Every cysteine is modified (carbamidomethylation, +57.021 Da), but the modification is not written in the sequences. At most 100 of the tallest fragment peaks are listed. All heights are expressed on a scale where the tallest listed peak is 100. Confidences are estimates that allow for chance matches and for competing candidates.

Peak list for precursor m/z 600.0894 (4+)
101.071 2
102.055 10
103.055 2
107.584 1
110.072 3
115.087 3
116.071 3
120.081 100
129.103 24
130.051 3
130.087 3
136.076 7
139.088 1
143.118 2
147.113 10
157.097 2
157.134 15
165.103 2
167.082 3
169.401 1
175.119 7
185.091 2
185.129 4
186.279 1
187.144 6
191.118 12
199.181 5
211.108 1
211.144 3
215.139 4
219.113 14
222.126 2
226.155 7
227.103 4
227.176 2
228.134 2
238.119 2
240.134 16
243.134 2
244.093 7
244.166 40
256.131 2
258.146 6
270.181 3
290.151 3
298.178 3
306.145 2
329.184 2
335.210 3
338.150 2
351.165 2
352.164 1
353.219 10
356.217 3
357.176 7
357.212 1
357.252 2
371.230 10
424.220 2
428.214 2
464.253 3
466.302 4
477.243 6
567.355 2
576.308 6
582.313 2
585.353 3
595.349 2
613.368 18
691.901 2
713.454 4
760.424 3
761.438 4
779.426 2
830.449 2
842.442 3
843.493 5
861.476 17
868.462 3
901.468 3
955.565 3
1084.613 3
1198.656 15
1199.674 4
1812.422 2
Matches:
1. EKIIEPSAFALNELEKLDLPK - 0.99
Modifications: none
Molecular formula: C110H181N25O34
Monoisotopic mass: 2396.3203 Da
Matched intensity: 78%
Bond coverage: 13 of 20
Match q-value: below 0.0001
Order not shown by the fragments: E1-K2, I4-E5, P6-A8, A10-L11, L14-E15, L17-D18
What each peak is:
- 147.11: y1
- 244.17: y2
- 357.25: y3
- 585.35: y5
- 713.45: y6
- 955.57: y8
- 1084.61: y9
- 1198.66: y10
- 691.90: y12^2
- 258.15: b2
- 371.23: b3
- 613.37: b5
- 868.46: b8
- 1199.67: b11
- 129.10: y1-H2O
- 130.09: y1-NH3
- 226.16: y2-H2O
- 567.36: y5-H2O
- 240.13: b2-H2O
- 353.22: b3-H2O
- 466.30: b4-H2O
- 595.35: b5-H2O
- 298.18: b5-H2O^2
- 779.43: b7-H2O
- 102.06: a1
- 157.10: int(PS-CO)
- 157.13: int(AL-CO)
- 167.08: int(PS-H2O)
- 185.09: int(PS)
- 185.13: int(AL)
- 191.12: int(AF-CO)
- 199.18: int(II-CO)
- 211.14: int(LP)
- 215.14: int(IE-CO)
- 219.11: int(AF)
- 227.10: int(EP)
- 227.18: int(II)
- 228.13: int(LN)
- 238.12: int(PSA-H2O)
- 243.13: int(IE)
- 244.09: int(NE)
- 256.13: int(PSA)
- 290.15: int(AFA)
- 306.15: int(SAF)
- 356.22: int(IIE)
- 357.18: int(LNE)
- 357.21: int(KLD)
- 428.21: int(ALNE)
- 120.08: Imm-F

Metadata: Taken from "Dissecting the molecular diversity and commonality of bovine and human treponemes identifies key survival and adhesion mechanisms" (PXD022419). Conditions of this sample: material: cell pellet. Peptides were produced with trypsin as the protease. Instrument | Q Exactive.